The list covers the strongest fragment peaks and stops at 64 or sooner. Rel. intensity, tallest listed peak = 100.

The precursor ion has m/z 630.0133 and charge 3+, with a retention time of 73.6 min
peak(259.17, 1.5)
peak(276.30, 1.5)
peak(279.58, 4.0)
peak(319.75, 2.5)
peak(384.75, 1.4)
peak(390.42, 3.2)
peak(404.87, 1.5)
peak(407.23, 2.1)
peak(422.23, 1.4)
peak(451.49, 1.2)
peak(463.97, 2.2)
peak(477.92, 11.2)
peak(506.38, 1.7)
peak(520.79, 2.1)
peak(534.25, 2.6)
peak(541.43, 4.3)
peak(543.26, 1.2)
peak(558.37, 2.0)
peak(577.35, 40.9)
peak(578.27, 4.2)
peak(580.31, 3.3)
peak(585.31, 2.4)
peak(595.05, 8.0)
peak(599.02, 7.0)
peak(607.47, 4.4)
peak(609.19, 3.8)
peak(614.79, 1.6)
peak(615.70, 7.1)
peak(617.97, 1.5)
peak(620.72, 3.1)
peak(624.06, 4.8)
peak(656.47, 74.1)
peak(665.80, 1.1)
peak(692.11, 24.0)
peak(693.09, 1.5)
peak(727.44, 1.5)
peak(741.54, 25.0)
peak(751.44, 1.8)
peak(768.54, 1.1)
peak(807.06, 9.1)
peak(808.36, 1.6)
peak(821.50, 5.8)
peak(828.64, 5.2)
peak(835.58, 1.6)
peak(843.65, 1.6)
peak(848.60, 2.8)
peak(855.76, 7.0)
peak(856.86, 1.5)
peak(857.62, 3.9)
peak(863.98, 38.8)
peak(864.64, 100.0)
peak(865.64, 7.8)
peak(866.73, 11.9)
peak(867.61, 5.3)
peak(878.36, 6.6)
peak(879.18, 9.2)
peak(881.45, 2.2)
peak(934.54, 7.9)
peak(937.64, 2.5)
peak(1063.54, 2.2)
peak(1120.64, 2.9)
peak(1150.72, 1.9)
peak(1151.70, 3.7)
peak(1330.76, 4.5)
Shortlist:
1. [TMTpro]-PRPLGELEDAVMTR (prob. 0.99)
Modifications: a TMTpro tag on the N-terminus | Elemental formula: C75[13C]7H139N21[15N]2O25S | Calculated mass: 1887.0209 Da | Error: -1.5 ppm | Matched intensity: 46% | Backbone bonds with an ion: 11 of 13 | Measured neutral mass: 1887.018 Da | Residues whose order the peaks leave open: P1-R2, P3-L4
What each peak is:
407.23	y3
506.38	y4
577.35	y5
821.50	y7
934.54	y8
1063.54	y9
1120.64	y10
1330.76	y12
768.54	b4
477.92	b6²⁺
599.02	b8²⁺
656.47	b9²⁺
692.11	b10²⁺
741.54	b11²⁺
807.06	b12²⁺
857.62	b13²⁺
541.43	b2-NH3
937.64	b6-NH3
848.60	b13-H2O²⁺
578.27	y5 M+1

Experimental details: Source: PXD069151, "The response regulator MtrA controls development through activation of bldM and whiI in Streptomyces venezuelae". The material is from Streptomyces venezuelae. Mycelium from 5-day agar colonies lysed (SDS, French press, boiling), methanol/chloroform precipitated, trypsin digested, TMT16plex (12 channels) labelled, pooled, high-pH reversed-phase fractionated, analysed on Orbitrap Eclipse with RTS. Experimental condition: strain: NRRL B-65442; material: mycelium from agar colonies; time: 5 days; mixed channels: wild type and mtrA deletion, each on MYM agar and R2YE agar; genome: NZ_CP018074.1. Digested with trypsin. Fragmentation by CID; spectra measured on Orbitrap Eclipse. Low-resolution MS/MS; allow 0.5 m/z on fragment masses.